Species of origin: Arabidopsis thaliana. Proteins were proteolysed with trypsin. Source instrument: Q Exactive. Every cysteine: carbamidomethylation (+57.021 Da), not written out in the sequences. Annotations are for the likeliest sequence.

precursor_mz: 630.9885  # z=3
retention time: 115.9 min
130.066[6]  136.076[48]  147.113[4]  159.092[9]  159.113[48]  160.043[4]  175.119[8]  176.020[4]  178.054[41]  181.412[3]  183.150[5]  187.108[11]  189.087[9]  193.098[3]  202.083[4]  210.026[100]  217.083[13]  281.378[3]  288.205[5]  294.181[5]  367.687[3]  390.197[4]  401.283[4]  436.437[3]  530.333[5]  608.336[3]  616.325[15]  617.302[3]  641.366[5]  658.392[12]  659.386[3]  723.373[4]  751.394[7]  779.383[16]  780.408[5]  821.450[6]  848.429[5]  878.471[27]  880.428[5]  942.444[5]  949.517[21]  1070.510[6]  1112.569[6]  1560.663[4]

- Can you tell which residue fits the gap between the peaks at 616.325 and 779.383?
  The peaks are 163.058 apart, matching tyrosine (Y) with residue mass 163.063.

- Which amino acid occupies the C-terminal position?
  R, that is, arginine.

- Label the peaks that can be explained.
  {"136.076": "imm(Y)", "175.119": "y1+", "288.205": "y2+", "390.197": "b6++", "401.283": "y3+", "530.333": "y4+", "616.325": "b5+", "641.366": "y5-NH3+", "658.392": "y5+", "751.394": "a6+", "779.383": "b6+", "821.450": "y6+", "878.471": "y7+", "942.444": "b7+", "949.517": "y8+", "1070.510": "b9+", "1112.569": "y9+"}

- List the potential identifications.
  1. ARYPQYYAGYQELLR, 99%